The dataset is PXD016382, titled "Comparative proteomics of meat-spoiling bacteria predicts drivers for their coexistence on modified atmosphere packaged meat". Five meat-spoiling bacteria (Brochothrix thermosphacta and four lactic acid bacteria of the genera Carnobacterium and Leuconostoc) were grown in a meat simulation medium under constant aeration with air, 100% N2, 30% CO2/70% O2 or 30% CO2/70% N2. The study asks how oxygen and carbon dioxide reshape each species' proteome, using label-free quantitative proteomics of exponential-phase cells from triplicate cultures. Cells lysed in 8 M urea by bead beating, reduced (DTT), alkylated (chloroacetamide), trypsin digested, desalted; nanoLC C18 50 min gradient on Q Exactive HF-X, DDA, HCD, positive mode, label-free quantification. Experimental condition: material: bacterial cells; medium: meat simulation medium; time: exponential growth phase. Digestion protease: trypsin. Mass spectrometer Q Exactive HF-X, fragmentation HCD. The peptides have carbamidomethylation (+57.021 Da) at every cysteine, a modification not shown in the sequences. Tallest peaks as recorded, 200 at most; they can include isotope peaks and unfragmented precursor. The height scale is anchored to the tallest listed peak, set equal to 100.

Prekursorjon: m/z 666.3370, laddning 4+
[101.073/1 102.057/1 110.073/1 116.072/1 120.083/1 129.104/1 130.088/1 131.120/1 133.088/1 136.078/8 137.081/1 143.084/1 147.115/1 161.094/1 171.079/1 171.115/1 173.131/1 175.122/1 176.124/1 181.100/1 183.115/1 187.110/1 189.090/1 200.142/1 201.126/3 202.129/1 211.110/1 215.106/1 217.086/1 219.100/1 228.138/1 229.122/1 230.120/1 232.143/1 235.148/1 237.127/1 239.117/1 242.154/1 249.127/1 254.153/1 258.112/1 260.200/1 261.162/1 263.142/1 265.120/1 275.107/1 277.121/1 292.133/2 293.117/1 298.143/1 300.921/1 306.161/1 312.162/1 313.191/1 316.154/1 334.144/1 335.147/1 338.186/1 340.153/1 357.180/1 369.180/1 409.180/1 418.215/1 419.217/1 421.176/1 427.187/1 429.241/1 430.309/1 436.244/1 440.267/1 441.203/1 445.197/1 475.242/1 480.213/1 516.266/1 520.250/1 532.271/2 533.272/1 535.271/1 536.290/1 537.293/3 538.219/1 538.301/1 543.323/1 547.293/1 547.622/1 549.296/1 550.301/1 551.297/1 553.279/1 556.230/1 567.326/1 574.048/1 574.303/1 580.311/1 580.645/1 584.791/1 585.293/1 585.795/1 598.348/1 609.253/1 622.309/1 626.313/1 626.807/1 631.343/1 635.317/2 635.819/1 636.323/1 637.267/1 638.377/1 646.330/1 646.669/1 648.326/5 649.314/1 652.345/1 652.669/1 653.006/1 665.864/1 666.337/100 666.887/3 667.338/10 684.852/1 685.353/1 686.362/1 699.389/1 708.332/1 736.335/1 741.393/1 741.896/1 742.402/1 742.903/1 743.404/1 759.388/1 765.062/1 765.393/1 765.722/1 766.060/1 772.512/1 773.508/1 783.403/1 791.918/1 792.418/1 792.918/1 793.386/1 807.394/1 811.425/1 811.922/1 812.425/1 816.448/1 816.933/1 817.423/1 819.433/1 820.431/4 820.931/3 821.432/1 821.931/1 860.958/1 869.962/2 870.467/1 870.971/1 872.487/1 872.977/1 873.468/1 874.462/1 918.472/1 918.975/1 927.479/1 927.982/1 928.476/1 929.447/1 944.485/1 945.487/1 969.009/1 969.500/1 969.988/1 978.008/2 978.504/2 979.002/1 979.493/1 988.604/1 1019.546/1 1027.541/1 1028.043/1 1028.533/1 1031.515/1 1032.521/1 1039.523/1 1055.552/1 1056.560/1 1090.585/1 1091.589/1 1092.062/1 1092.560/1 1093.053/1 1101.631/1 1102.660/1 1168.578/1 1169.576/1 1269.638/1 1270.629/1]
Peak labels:
prec(4+) 666.337
imm(Y) 136.078
y15(2+) 820.431
y15(2+) iso1 820.931
internal-VT 201.126
internal-YQ 292.133
y18(2+) iso1 978.504
y4 532.271
y18(2+) 978.008
y16(2+) 869.962
y11(2+) 635.317
b2 189.090
y17(2+) 927.479
y15(2+) iso2 821.432
b3-H2O 334.144
y12(2+) 684.852
y1 175.122
internal-TD 217.086
y16(2+) iso1 870.467
y17(2+) iso1 927.982
y9 1031.515
y12(2+) iso1 685.353
y13(2+) 741.393
a2 161.094
internal-EV 229.122
y11(2+) iso1 635.819
y18(2+) iso2 979.002
y10(2+) 584.791
internal-VT-CO 173.131
y15-NH3(2+) 811.922
internal-YQE 421.176
y14(2+) 791.918
internal-QE 258.112
internal-VT-H2O 183.115
y15-H2O(2+) 811.425
y13(2+) iso1 741.896
y14(2+) iso1 792.418
y5 631.343
y17(2+) iso2 928.476
y16(2+) iso2 870.971
y19(2+) 1027.541
imm(Y) iso1 137.081
y2 338.186
y11 1269.638
internal-EV-H2O 211.110
y20(2+) iso1 1092.560
y18-NH3(2+) 969.500
y10(2+) iso1 585.293
y15-NH3(2+) iso1 812.425
y20(2+) 1092.062
internal-VTD 316.154
b5 609.253
y9 iso1 1032.521
internal-DV-CO 187.110
y8 944.485
y4 iso1 533.272
y9(2+) 516.266
y19(2+) iso1 1028.043
y10 1168.578
internal-VT iso1 202.129
imm(Q) 101.073
y18(3+) 652.345
b4 480.213
internal-TY 265.120
y18-H2O(2+) 969.009
y15(3+) 547.293
y16(3+) 580.311
b2-H2O 171.079
internal-TY-CO 237.127
imm(E) 102.057
imm(H) 110.073
y17-NH3(2+) 918.975
y13(2+) iso2 742.402
y15(2+) iso3 821.931
y11(2+) iso2 636.323
internal-VTD-H2O 298.143
internal-EVTD 445.197
internal-QV-CO 200.142
y14-NH3(2+) 783.403
y15(3+) iso1 547.622
internal-QEV 357.180
internal-QV 228.138
y16-H2O(2+) 860.958
internal-YQEV 520.250
b6 708.332
y14(2+) iso2 792.918
internal-TH 239.117
y8 iso1 945.487
y17-H2O(2+) 918.472
y10(2+) iso2 585.795
y11-NH3(2+) 626.807
internal-DV 215.106
b3-H2O iso1 335.147
y16(3+) iso1 580.645
y11-H2O(2+) 626.313
y20(2+) iso2 1093.053
y1 iso1 176.124
y10 iso1 1169.576
Ranked matches:
  STYQEVTDVGTLVTHSANQVGHYR - very strong, 99%
PTMs: none; Share of listed intensity explained: 73%; Cleavages seen: 18 of 23; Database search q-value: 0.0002; Measured neutral mass: 2661.319 Da